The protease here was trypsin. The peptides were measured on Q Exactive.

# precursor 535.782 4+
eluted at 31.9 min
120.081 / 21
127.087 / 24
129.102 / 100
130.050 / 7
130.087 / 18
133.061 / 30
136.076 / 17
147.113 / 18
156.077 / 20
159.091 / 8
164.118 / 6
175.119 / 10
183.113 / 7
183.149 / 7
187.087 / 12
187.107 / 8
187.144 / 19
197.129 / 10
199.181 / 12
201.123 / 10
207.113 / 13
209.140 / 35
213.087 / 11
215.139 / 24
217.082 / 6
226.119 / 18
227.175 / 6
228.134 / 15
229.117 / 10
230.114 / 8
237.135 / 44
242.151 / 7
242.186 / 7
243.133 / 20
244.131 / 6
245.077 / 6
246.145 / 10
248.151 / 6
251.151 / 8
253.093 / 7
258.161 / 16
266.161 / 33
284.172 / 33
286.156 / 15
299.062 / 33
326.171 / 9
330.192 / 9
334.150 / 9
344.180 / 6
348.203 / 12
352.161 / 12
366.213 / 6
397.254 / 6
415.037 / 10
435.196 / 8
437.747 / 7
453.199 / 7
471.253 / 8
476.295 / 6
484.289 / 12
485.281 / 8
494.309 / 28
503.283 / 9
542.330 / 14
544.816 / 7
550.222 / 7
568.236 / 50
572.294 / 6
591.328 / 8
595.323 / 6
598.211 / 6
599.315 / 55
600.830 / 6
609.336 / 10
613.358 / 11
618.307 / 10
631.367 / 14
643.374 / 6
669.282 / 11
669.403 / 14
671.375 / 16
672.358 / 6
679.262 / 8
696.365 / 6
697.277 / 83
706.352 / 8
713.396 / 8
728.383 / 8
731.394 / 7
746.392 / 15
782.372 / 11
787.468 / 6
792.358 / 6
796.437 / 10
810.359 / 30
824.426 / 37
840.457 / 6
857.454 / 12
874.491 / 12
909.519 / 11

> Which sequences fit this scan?
1. HVDTDELLETLKDHPIHK [firm]

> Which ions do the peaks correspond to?
y1 +K: 147.113
y2 +H: 284.172
y3 +I: 397.254
y4 +P: 494.309
y5 +H: 631.367
y6 +D: 746.392
y7 +K: 874.491
y7++: 437.747
y9++ +TL: 544.816
y10++ +E: 609.336
b2 +HV: 237.135
b3 +D: 352.161
b5 +TD: 568.236
b6 +E: 697.277
b7 +L: 810.359
y1-H2O: 129.102
y1-NH3: 130.087
y2-H2O: 266.161
y4-H2O: 476.295
y6-H2O: 728.383
y7-NH3: 857.454
y8-H2O++: 485.281
y10-NH3++: 600.830
b3-H2O: 334.150
b4-H2O: 435.196
b5-H2O: 550.222
b6-H2O: 679.262
b7-H2O: 792.358
a2: 209.140
a6: 669.282
a7: 782.372
int. LET-H2O: 326.171
int. LET: 344.180
int. HPI: 348.203